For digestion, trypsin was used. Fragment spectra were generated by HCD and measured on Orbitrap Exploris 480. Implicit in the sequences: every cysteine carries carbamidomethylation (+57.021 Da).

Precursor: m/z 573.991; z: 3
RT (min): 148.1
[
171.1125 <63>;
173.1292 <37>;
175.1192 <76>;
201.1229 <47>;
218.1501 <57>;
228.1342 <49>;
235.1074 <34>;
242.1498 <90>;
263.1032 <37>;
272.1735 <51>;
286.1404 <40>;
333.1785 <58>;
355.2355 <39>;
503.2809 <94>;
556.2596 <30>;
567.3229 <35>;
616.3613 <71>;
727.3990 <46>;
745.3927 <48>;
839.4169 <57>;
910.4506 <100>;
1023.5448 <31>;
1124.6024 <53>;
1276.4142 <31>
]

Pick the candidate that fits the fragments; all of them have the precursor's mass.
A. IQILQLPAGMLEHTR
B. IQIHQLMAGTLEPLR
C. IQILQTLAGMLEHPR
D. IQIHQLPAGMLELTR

Choose C, IQILQTLAGMLEHPR.

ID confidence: very high
What each peak is:
910.4506: y_8+
242.1498: b_2+
175.1192: y_1+
839.4169: y_7+
1124.6024: y_10+
272.1735: y_2+
355.2355: b_3+
1023.5448: y_9+